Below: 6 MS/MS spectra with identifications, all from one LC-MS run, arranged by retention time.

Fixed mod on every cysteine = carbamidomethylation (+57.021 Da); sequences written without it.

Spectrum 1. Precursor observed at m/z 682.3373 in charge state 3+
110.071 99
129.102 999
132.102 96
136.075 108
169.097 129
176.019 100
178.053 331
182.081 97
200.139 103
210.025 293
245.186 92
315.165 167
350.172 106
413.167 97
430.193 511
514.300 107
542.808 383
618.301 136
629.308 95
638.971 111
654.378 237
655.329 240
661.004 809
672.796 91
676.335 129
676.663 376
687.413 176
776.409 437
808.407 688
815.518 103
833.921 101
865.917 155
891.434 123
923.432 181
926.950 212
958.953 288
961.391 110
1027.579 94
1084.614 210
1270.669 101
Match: KADDPTM[Oxidation]GEGPDKARSQLL
Match probability: 0.99
Not ruled out: n/a
Formula: C84H141N25O32S
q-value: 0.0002
Protein: Syntaxin-binding protein 1 (STXBP1, P61764)
Measured neutral mass: 2043.990 Da
Order not shown by the fragments: P5-M7, G8-E9, P11-K13, A14-Q17
Peaks accounted for: 132.102: y1, 245.186: y2, 687.413: y6, 1027.579: y9, 514.300: y9^2, 1084.614: y10, 542.808: y10^2, 1270.669: y12, 808.407: y15^2, 865.917: y16^2, 923.432: y17^2, 958.953: y18^2, 200.139: b2, 315.165: b3, 430.193: b4, 961.391: b9, 776.409: y15-CH4SO^2, 833.921: y16-CH4SO^2, 891.434: y17-CH4SO^2, 926.950: y18-CH4SO^2, 413.167: b4-NH3, 661.004: precursor-CH4SO^3, 676.335: precursor-H2O^3, 676.663: precursor-NH3^3

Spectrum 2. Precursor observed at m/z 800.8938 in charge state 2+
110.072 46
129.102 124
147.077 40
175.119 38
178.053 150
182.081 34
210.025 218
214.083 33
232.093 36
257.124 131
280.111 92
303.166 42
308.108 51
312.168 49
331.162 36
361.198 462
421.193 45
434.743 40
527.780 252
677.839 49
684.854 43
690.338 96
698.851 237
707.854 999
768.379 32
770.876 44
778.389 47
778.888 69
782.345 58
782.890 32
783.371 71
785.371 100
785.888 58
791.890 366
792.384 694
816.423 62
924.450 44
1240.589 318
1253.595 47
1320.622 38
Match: SSGVSEIRHTADRW
Match probability: 0.90
Not ruled out: n/a
Formula: C67H105N23O23
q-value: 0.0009
Protein: Heat shock protein beta-1 (HSPB1, P04792)
Measured neutral mass: 1599.773 Da
Order not shown by the fragments: S1-G3, S5-E6, I7-R8, H9-D12
Peaks accounted for: 361.198: y2, 785.371: y6, 527.780: y8^2, 232.093: b3, 331.162: b4, 816.423: b8, 1240.589: b12, 698.851: b13^2, 924.450: y7-NH3, 1253.595: y10-NH3, 214.083: b3-H2O, 690.338: b13-NH3^2, 147.077: a2, 303.166: a4, 791.890: precursor-H2O^2, 792.384: precursor-NH3^2, 110.072: imm H

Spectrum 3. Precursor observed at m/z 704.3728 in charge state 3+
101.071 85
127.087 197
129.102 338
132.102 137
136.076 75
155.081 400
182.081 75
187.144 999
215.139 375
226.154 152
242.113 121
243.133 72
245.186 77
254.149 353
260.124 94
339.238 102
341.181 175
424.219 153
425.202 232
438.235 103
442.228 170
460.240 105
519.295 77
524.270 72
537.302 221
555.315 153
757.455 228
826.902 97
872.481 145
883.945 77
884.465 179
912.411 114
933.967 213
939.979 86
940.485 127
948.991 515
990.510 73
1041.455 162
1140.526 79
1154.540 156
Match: TLETRPNQEGIDVRQELL
Match probability: 0.90
Not ruled out: n/a
Formula: C89H151N27O32
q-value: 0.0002
Protein: Insulin-degrading enzyme (IDE, P14735)
Measured neutral mass: 2110.097 Da
Order not shown by the fragments: T1-L2, T4-Q8, E9-I11, V13-E16
Peaks accounted for: 132.102: y1, 245.186: y2, 757.455: y6, 872.481: y7, 884.465: y15^2, 948.991: y16^2, 215.139: b2, 940.485: b8, 933.967: b16^2, 990.510: b17^2, 939.979: y16-H2O^2, 341.181: b6-NH3^2, 187.144: a2, 243.133: int. LE, 101.071: imm Q

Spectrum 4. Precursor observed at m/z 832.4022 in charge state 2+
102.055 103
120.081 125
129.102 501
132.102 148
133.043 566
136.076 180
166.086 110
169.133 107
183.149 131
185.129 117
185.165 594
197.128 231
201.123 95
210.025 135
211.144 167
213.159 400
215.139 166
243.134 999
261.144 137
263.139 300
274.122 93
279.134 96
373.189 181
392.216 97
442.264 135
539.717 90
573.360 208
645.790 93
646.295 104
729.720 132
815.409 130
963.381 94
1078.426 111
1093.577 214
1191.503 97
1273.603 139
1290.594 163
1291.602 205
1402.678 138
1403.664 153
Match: VLCSEENMQKALEL
Match probability: 0.99
Not ruled out: n/a
Formula: C69H118N18O25S2
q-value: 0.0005
Protein: Leucine-rich PPR motif-containing protein, mitochondrial (LRPPRC, P42704)
Measured neutral mass: 1662.790 Da
Order not shown by the fragments: V1-L2, S4-M8, K10-A11
Peaks accounted for: 132.102: y1, 261.144: y2, 573.360: y5, 213.159: b2, 373.189: b3, 963.381: b8, 645.790: b11^2, 1403.664: b12, 243.134: y2-H2O, 1273.603: y11-H2O, 185.165: a2, 185.129: int. AL, 274.122: int. LC, 442.264: int. KALE, 102.055: imm E, 133.043: imm C(cam), 646.295: b11^2 13C

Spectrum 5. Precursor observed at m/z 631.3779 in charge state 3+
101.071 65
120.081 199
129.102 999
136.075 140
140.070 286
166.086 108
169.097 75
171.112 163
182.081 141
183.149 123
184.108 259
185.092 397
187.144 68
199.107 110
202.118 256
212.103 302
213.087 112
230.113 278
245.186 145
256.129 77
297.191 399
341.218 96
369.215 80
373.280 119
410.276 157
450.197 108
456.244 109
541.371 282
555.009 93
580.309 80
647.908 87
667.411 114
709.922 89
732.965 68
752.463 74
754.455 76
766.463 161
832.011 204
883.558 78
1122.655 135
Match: QTPTGLSPVKAGTLPAKLL
Match probability: 0.90
Not ruled out: n/a
Formula: C86H150N22O25
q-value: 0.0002
Protein: Prostaglandin reductase 3 (PTGR3, Q8N4Q0)
Measured neutral mass: 1891.112 Da
Order not shown by the fragments: Q1-T2, P3-T4, G5-L6, S7-K10, A11-L14, P15-A16
Peaks accounted for: 245.186: y2, 373.280: y3, 187.144: y3^2, 541.371: y5, 883.558: y9, 647.908: y13^2, 732.965: y15^2, 832.011: y17^2, 555.009: y17^3, 230.113: b2, 212.103: b2-H2O, 213.087: b2-NH3, 580.309: b6-H2O, 101.071: a1, 202.118: a2, 256.129: int. PTG, 297.191: int. PAK, 369.215: int. PTGL, 410.276: int. LPAK, 456.244: int. PTGLS

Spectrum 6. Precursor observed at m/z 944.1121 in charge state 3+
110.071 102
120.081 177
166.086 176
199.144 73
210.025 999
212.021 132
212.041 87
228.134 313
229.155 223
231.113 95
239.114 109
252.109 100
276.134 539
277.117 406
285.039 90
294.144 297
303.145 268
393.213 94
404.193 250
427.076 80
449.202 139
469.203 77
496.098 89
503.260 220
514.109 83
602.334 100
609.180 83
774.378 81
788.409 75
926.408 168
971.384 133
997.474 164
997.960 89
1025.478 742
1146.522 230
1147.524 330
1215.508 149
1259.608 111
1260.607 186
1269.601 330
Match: NHPGFAGSTGVPFPQNEANAMDVVVQF
Match probability: 0.90
Not ruled out: n/a
Formula: C126H184N34O39S
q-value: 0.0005
Protein: Phosphatidylserine lipase ABHD16A (ABHD16A, O95870)
Measured neutral mass: 2829.314 Da
Order not shown by the fragments: N1-H2, P3-G10, P12-F13, P14-V24
Peaks accounted for: 166.086: y1, 294.144: y2, 393.213: y3, 252.109: b2, 926.408: b10, 1025.478: b11, 1269.601: b13, 276.134: y2-H2O, 277.117: y2-NH3, 469.203: int. PQNE, 110.071: imm H, 120.081: imm F

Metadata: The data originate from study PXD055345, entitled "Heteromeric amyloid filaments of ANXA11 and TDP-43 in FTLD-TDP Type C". Material from Homo sapiens was analysed. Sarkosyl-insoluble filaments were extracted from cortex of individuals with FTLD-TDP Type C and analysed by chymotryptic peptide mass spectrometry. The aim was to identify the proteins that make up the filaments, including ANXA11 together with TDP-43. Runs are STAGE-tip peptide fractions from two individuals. Sample details: material: prefrontal cortex, sarkosyl-insoluble filament extract; clinical group: FTLD-TDP type C; extract: sarkosyl-insoluble, chymotrypsin digest; fraction: 2. Enzyme used for proteolysis: chymotrypsin. These are HCD spectra acquired on Q Exactive Plus.